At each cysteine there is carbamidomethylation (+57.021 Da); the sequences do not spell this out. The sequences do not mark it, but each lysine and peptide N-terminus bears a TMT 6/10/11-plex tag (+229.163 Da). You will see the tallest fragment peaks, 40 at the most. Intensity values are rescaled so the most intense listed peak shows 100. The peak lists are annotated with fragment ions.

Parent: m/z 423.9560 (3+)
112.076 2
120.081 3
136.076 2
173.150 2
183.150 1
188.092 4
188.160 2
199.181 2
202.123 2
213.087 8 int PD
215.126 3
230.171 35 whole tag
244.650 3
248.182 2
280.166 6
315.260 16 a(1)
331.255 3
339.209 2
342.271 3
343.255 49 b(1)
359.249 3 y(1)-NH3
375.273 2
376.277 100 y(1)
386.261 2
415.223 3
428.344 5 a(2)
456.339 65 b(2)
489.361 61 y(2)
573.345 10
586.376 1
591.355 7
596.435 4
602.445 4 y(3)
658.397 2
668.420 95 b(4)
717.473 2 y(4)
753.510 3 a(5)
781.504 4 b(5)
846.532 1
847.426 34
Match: ILPDILK, probability 99%
Calculated monoisotopic mass: 1268.8474 Da; Precursor error: -0.9 ppm; Intensity explained: 80%; Backbone bonds with an ion: 6 of 6; From protein: Cystathionine beta-synthase (CBS, P35520); Protein positions: 76-82; Organism: Homo sapiens; Neutral mass: 1268.846 Da

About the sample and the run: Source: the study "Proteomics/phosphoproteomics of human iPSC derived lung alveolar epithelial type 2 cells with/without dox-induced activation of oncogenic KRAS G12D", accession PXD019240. The material is from Homo sapiens. Sample details: strain: iPSC line with NKX2-1 GFP and SFTPC tdTomato reporters; material: iPSC-derived alveolar epithelial type 2 cells; genotype: doxycycline-inducible KRAS G12D in AAVS1; extract: whole proteome; tmt mix: doxycycline vs vehicle. enzyme=trypsin. What were the spectra measured on? Q Exactive HF-X. Note that fragments of known charge are reported as if singly charged.